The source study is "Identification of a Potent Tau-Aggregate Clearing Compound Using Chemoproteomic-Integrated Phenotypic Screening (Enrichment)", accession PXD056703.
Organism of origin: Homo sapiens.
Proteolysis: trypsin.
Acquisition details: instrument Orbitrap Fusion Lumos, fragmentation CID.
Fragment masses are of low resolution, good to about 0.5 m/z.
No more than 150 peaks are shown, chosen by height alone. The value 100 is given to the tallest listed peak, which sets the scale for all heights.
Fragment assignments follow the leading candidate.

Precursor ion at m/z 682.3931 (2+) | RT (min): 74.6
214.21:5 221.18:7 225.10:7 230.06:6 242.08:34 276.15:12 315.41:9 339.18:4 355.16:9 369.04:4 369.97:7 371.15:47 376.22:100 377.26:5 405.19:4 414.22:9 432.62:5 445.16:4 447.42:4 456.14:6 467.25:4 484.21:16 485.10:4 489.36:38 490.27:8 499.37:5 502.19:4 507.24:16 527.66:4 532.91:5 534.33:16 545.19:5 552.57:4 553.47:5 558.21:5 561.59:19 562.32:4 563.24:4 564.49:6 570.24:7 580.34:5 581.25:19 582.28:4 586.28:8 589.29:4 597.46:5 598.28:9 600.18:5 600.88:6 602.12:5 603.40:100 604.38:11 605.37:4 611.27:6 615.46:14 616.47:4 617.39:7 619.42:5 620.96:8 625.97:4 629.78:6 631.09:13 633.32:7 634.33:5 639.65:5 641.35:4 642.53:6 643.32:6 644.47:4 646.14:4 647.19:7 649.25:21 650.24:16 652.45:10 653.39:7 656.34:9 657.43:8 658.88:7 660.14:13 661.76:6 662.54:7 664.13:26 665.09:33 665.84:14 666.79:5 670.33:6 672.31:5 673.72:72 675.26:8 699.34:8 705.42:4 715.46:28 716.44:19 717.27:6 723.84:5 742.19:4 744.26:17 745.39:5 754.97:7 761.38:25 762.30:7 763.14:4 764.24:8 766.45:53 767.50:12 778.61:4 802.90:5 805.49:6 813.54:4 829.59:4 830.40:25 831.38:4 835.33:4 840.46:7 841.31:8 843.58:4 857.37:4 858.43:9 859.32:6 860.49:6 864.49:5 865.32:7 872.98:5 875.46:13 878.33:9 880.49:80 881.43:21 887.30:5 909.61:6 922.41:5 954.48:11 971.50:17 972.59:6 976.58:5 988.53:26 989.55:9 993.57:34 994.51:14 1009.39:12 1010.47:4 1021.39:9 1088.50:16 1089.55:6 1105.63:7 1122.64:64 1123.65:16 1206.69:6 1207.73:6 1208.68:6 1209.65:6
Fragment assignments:
214.21: a2
225.10: b2-NH3
242.08: b2
371.15: b3
376.22: y1
377.26: y1 iso1
467.25: b4-NH3
484.21: b4
485.10: b4 iso1
489.36: y2
490.27: y2 iso1
580.34: b5-H2O
581.25: b5-NH3
582.28: b5-NH3 iso1
598.28: b5
603.40: y3
604.38: y3 iso1
673.72: precursor-H2O++
744.26: b6-NH3
745.39: b6-NH3 iso1
761.38: b6
762.30: b6 iso1
766.45: y4
767.50: y4 iso1
857.37: b7-H2O
858.43: b7-NH3
859.32: b7-NH3 iso1
875.46: b7
880.49: y5
881.43: y5 iso1
971.50: b8-NH3
972.59: b8-NH3 iso1
976.58: y6-NH3
988.53: b8
989.55: b8 iso1
993.57: y6
994.51: y6 iso1
1105.63: y7-NH3
1122.64: y7
1123.65: y7 iso1
Call: LQELNYNLK[TMT6plex] (confidence 99%)
Modifications: a TMT 6/10/11-plex tag on K9; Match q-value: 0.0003; From protein: Signal transducer and activator of transcription 1-alpha/beta (STAT1, P42224); Protein's organism: Homo sapiens; Order taken from the database: L1-Q2